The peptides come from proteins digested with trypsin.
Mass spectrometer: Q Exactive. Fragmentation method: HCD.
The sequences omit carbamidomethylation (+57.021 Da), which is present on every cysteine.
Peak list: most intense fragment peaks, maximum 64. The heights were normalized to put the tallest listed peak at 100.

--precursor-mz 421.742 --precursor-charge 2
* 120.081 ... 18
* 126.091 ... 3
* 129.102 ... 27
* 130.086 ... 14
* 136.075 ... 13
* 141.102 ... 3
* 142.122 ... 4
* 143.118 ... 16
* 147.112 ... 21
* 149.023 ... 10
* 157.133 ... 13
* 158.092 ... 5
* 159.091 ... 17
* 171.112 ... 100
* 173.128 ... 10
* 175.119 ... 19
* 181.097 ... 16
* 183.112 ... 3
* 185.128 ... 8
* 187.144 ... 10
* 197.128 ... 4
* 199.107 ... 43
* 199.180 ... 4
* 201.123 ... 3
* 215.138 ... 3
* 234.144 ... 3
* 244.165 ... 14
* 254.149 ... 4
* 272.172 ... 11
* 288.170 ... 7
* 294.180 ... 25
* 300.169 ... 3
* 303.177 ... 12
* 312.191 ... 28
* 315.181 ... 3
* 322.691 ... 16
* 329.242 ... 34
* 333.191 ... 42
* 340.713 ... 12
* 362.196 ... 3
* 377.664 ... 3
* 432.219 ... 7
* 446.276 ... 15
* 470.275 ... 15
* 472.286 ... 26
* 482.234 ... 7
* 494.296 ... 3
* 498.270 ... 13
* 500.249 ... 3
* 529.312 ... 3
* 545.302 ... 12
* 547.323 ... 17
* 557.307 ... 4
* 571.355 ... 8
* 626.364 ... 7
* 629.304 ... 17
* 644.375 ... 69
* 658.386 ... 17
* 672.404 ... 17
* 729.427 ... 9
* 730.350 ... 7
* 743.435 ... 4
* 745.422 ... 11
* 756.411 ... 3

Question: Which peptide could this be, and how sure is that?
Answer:
#1 PTPTLWK, 0.99

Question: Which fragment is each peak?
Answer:
ion	m/z
y1-H2O	129.102
y1-NH3	130.086
y1	147.112
imm. W	159.091
a2	171.112
b2-H2O	181.097
int. TL-CO	187.144
int. TL-H2O	197.128
b2	199.107
int. TL	215.138
int. PTL-H2O	294.180
int. LW	300.169
int. PTL	312.191
y2-H2O	315.181
y5++	322.691
y2	333.191
y3	446.276
int. PTLW	498.270
y4-H2O	529.312
y4	547.323
y5-H2O	626.364
y5	644.375
y6	745.422

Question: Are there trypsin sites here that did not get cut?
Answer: It has none.